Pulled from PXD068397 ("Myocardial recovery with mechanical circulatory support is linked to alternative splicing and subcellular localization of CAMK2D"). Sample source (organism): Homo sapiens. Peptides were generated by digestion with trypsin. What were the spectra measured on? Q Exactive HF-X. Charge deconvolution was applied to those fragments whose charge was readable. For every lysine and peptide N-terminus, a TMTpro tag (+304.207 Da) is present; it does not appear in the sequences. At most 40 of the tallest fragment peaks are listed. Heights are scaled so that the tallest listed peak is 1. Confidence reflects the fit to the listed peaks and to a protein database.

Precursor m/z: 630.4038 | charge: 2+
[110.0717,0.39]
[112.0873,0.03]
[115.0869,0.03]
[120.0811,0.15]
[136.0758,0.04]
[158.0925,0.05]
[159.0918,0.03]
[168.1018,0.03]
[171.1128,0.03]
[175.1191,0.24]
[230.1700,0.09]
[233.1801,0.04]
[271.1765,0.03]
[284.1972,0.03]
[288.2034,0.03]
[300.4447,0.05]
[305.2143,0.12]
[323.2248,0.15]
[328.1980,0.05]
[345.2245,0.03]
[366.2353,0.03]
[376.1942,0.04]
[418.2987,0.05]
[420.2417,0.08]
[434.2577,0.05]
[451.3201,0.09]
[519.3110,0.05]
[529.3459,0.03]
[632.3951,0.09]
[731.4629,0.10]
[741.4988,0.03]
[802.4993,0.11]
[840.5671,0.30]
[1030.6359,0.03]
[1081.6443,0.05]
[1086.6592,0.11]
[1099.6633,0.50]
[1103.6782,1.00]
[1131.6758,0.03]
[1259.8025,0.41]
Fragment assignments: imm R-NH3 = 112.0873, y1-NH3 = 158.0925, y1 = 175.1191, y2-NH3 = 271.1765, internal-LVA = 284.1972, y2 = 288.2034, tag ion = 305.2143, y3-NH3 = 328.1980, y3 = 345.2245, b1 = 420.2417, b2 = 519.3110, y5 = 529.3459, b3 = 632.3951, b4 = 731.4629, y7 = 741.4988, b5 = 802.4993, y8 = 840.5671, precursor = 1259.8025
Best match: DVLVAIGLR
Confidence in the match: 99%
Modified residues: only the fixed ones
Error: -0.2 ppm
Protein match: Hyaluronan and proteoglycan link protein 3 (HAPLN3, Q96S86)
Species: Homo sapiens
Neutral mass: 1258.793 Da
Order not shown by the fragments: none